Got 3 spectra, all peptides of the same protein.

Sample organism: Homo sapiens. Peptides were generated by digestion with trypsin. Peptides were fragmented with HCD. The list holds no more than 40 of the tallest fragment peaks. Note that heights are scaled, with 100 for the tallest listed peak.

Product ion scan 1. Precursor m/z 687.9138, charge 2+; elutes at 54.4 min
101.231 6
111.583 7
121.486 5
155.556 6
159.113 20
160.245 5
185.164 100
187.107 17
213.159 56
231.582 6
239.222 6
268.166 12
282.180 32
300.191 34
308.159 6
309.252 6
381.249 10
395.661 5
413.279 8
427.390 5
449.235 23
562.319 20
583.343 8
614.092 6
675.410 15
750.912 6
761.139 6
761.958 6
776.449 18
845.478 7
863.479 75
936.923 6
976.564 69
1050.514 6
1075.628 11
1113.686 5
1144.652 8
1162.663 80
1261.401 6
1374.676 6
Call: LVSVLSTIINSTK (prob. 99%)
Ions assigned:
| m/z | ion |
|---|---|
| 449.235 | y4 |
| 562.319 | y5 +I |
| 776.449 | y7 +TI |
| 863.479 | y8 +S |
| 976.564 | y9 +L |
| 1075.628 | y10 +V |
| 1162.663 | y11 +S |
| 213.159 | b2 +LV |
| 300.191 | b3 +S |
| 845.478 | y8-H2O |
| 1144.652 | y11-H2O |
| 282.180 | b3-H2O |
| 381.249 | b4-H2O |
| 185.164 | a2 |
| 159.113 | int VS-CO |
| 187.107 | int VS |

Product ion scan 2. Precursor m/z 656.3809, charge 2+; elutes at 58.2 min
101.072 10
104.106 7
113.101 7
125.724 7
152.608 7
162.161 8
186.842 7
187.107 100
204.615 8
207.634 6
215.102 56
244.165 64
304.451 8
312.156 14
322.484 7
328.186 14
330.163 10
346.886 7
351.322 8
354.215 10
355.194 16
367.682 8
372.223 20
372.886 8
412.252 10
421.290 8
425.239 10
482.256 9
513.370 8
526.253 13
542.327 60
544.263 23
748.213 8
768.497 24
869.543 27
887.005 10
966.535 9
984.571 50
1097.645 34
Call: DVLDTILGIQPK (prob. 99%)
Ions assigned:
| m/z | ion |
|---|---|
| 244.165 | y2 +PK |
| 372.223 | y3 +Q |
| 542.327 | y5 +GI |
| 768.497 | y7 +IL |
| 869.543 | y8 +T |
| 984.571 | y9 +D |
| 1097.645 | y10 +L |
| 215.102 | b2 +DV |
| 328.186 | b3 +L |
| 544.263 | b5 +DT |
| 354.215 | y3-H2O |
| 355.194 | y3-NH3 |
| 526.253 | b5-H2O |
| 187.107 | a2 |
| 312.156 | int LDT-H2O |
| 330.163 | int LDT |
| 412.252 | int LGIQ |
| 101.072 | imm. Q |

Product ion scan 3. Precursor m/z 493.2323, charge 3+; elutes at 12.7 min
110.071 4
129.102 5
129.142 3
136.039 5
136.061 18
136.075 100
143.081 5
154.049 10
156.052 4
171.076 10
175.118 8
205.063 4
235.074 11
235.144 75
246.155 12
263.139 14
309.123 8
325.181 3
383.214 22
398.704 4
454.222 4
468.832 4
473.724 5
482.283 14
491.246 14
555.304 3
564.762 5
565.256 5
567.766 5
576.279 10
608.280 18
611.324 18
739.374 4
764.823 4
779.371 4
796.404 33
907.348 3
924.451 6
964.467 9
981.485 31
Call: YVSM[Oxidation]GQGQEVHAR (prob. 99%)
Ions assigned:
| m/z | ion |
|---|---|
| 175.118 | y1 +R |
| 246.155 | y2 +A |
| 383.214 | y3 +H |
| 482.283 | y4 +V |
| 611.324 | y5 +E |
| 796.404 | y7 +GQ |
| 398.704 | y7++ |
| 981.485 | y9 +GQ |
| 491.246 | y9++ |
| 564.762 | y10++ +M[Oxidation] |
| 608.280 | y11++ +S |
| 263.139 | b2 +YV |
| 779.371 | y7-NH3 |
| 454.222 | y8-NH3++ |
| 964.467 | y9-NH3 |
| 576.279 | y11-CH4SO++ |
| 235.144 | a2 |
| 205.063 | int M[Oxidation]G |
| 235.074 | int SM[Oxidation] |
| 110.071 | imm. H |
| 136.075 | imm. Y |

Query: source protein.
Dynein axonemal heavy chain 5 (DNAH5, Q8TE73).